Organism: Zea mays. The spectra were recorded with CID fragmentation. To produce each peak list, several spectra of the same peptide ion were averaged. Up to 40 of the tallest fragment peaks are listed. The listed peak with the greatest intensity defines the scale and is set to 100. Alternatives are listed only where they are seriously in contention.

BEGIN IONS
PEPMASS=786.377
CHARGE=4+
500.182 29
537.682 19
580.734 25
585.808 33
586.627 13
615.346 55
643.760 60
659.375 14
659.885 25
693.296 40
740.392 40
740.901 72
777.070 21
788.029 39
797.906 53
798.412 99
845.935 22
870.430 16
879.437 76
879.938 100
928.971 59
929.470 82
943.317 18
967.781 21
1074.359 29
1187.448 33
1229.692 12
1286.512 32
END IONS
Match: GWC[Carbamidomethyl]TDHGEMLVVYDYSPGSLLSHHLLR - 90%
Chemical formula: C140H208N38O41S2; Matched intensity: 82%; Residues whose order the peaks leave open: G1-G7, Y15-S16, P17-R27
Annotated peaks: 879.938 [y15++ isotope]; 798.412 [y14++ isotope]; 929.470 [y16++ isotope]; 879.437 [y15++]; 740.901 [y13++ isotope]; 643.760 [b11++]; 928.971 [y16++]; 615.346 [y11++]; 797.906 [y14++]; 740.392 [y13++]; 693.296 [b12++]; 1187.448 [b10]; 1286.512 [b11]; 1074.359 [b9]; 777.070 [y20+++]; 537.682 [b9++]; 943.317 [b8]; 870.430 [y15-H2O++]; 586.627 [y15+++]; 1229.692 [y11]